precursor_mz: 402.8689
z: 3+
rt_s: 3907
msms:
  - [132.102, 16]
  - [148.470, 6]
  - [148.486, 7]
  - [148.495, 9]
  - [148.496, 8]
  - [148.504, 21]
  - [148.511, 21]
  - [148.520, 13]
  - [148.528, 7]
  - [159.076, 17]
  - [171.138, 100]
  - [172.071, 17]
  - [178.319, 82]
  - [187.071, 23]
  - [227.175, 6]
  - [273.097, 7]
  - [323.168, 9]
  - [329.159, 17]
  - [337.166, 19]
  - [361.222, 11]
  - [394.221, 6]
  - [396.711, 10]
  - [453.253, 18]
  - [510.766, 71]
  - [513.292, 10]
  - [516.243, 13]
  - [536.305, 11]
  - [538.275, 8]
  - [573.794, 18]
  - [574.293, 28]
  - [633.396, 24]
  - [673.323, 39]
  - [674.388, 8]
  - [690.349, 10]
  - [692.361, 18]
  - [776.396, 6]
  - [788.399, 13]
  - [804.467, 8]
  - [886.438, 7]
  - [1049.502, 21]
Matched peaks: y6++ at 396.711 | y7++ at 453.253 | y8++ at 510.766 | z4 at 516.243 | z6 at 776.396 | z9++ at 538.275 | b2 at 187.071 | c6 at 692.361 | c8 at 886.438 | c9 at 1049.502 | z2+H at 323.168 | a2 at 159.076
Best hit: DADILFHGYR
Confidence: 0.99
Runners-up: none in contention
PTMs: none; Elemental formula: C55H79N15O16; Intensity explained: 29%; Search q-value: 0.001; Precursor neutral mass: 1205.585 Da; Residues the ladder does not order: L5-F6, H7-G8

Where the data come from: Recorded for this sample: organism: Homo sapiens; method: Orbitrap Fusion Lumos, trypsin digest, EThcD. The protease used was trypsin. Method used for fragmentation: EThcD.